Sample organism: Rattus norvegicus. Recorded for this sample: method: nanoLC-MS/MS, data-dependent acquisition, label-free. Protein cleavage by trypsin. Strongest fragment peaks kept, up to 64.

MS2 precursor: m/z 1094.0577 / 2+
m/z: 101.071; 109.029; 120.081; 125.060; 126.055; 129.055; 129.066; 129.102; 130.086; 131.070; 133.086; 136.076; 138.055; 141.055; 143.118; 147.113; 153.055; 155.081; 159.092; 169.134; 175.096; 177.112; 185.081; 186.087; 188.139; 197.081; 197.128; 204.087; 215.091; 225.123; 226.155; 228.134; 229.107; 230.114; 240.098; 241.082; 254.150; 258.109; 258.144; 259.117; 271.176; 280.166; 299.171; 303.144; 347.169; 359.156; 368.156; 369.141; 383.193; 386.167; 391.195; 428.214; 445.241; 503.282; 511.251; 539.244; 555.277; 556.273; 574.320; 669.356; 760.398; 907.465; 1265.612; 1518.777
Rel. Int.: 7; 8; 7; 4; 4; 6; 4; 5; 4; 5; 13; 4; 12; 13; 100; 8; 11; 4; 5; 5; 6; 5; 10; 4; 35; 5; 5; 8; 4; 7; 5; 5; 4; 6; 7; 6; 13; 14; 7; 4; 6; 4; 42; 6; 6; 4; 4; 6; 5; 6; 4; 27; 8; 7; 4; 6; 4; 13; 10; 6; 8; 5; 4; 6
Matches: {"[Carbamidomethyl]-LQEQLGPVTQEFWANLEK": 0.75, "another sequence or form": 0.25}
Neutral mass: 2186.101 Da
Fragment annotation: 101.07 is imm Q; 120.08 is imm F; 129.10 is y1-18; 130.09 is y1-17; 143.12 is a1; 147.11 is y1; 155.08 is int. GP; 159.09 is imm W; 169.13 is int. PV-28; 186.09 is int. AN; 197.13 is int. PV; 228.13 is int. NL; 230.11 is int. TQ; 240.10 is int. QE-18; 254.15 is int. GPV; 258.11 is int. QE; 258.14 is y2-18; 271.18 is a2; 299.17 is b2; 359.16 is int. TQE; 368.16 is int. QEQ-18; 386.17 is int. QEQ; 428.21 is b3; 503.28 is y4; 539.24 is b4-17; 555.28 is int. PVTQE; 556.27 is b4; 574.32 is y5; 669.36 is b5; 760.40 is y6; 907.47 is y7; 1265.61 is y10